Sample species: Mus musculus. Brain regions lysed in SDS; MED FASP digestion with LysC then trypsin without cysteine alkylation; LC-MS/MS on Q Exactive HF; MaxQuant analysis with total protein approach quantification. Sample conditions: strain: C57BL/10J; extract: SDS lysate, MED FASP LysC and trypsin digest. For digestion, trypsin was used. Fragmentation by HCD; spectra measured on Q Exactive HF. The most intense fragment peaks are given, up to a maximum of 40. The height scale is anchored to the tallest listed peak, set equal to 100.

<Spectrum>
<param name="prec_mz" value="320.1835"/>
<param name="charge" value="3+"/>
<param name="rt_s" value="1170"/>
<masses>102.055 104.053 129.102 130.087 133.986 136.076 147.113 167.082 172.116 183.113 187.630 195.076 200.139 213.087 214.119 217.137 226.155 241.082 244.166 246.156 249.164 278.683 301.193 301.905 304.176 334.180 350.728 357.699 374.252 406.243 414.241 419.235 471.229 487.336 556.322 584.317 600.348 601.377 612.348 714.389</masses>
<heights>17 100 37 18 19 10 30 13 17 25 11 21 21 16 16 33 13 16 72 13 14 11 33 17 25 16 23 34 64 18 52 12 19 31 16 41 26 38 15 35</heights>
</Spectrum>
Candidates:
1. EEVNIARK | 0.99
PTMs: none; Elemental formula: C40H71N13O14; Precursor error: +4.5 ppm; Share of listed intensity explained: 32%; Bonds covered: 5 of 7; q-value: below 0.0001; From protein: Neuronal-specific septin-3 (Septin3, Q9Z1S5); Location: 156-163; Protein's organism: Mus musculus; Stretches of unproven order: A6-R7
Fragment matches:
102.055  a1
129.102  y1-18
130.087  y1-17
147.113  y1
187.630  y3^2+
241.082  b2-18
301.193  y5^2+
350.728  y6^2+
374.252  y3
406.243  y7-18^2+
487.336  y4
601.377  y5